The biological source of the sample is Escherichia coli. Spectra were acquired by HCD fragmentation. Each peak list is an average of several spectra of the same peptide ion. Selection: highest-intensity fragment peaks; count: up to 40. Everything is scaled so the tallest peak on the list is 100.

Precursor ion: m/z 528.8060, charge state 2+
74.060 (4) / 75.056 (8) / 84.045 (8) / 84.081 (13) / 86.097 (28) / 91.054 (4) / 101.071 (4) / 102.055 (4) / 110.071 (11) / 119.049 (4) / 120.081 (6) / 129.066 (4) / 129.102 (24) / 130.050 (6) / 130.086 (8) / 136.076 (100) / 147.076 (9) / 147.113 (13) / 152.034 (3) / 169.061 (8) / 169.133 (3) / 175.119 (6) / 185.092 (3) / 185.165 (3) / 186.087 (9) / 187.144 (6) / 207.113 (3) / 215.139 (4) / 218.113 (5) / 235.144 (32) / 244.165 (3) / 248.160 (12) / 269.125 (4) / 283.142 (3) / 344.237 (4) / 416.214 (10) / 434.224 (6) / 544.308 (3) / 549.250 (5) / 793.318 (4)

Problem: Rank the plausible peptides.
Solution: GQTLLKPTAQ (confidence 0.99)

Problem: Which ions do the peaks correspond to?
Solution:
74.060  immonium T
84.045  immonium Q-NH3
84.081  immonium K-NH3
86.097  immonium L/I
101.071  immonium Q
129.066  y1-H2O
130.050  y1-NH3
147.076  y1
169.061  b2-NH3
186.087  b2
218.113  y2
269.125  b3-H2O
416.214  y4
544.308  y5